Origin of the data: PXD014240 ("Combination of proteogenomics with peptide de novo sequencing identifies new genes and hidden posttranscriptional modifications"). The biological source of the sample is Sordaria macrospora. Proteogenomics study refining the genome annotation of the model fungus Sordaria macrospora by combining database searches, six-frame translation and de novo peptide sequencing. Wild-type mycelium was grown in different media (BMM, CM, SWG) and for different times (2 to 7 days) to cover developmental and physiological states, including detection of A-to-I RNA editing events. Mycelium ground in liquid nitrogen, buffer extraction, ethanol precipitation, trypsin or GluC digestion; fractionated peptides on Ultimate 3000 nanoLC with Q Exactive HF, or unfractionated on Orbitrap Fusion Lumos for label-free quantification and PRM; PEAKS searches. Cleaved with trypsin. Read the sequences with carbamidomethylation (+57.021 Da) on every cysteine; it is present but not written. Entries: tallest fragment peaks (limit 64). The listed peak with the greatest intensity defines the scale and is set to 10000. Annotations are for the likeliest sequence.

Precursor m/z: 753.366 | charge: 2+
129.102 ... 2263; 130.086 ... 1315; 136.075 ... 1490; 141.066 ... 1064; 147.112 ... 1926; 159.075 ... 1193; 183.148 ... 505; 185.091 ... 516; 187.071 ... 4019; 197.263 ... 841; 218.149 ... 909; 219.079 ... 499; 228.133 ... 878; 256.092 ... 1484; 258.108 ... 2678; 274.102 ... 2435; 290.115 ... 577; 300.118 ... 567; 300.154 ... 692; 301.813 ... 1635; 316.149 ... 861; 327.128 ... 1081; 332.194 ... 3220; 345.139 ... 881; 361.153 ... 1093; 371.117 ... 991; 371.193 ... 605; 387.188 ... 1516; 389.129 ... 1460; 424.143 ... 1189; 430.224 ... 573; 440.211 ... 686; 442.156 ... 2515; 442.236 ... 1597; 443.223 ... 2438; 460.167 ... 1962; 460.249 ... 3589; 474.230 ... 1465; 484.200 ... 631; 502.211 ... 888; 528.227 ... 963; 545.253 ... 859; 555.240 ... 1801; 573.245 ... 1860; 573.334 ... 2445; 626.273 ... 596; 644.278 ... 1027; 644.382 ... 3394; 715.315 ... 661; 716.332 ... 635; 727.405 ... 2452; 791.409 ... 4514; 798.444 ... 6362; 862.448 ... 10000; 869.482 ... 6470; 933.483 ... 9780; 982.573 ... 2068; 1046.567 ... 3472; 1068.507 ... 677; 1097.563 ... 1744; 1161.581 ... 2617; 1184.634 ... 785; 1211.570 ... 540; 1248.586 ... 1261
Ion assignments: 129.10 (y1-18) | 130.09 (y1-17) | 147.11 (y1) | 159.08 (a2) | 187.07 (b2) | 218.15 (y2) | 219.08 (internal AM(ox)) | 256.09 (internal DAS-18) | 258.11 (b3) | 274.10 (internal DAS) | 290.12 (internal AAM(ox)) | 300.15 (internal DLA) | 316.15 (internal SDL) | 327.13 (b4-18) | 332.19 (y3) | 345.14 (b4) | 361.15 (internal AAM(ox)A) | 371.19 (internal DLAA) | 387.19 (internal ASDL) | 389.13 (internal DASD) | 442.16 (b5-18) | 442.24 (y4-18) | 443.22 (y4-17) | 460.17 (b5) | 460.25 (y4) | 545.25 (a6) | 555.24 (b6-18) | 573.25 (b6) | 573.33 (y5) | 626.27 (b7-18) | 644.28 (b7) | 644.38 (y6) | 715.32 (b8) | 727.41 (y7-64) | 791.41 (y7) | 798.44 (y8-64) | 862.45 (y8) | 869.48 (y9-64) | 933.48 (y9) | 1046.57 (y10) | 1161.58 (y11)
Peptide candidates: {"ADASDLAAM(ox)ALQNAK": "high"}
Calculated mass: 1504.7192 Da; Intensity explained: 82%; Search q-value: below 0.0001; Precursor neutral mass: 1504.717 Da; Order taken from the database: A1-D2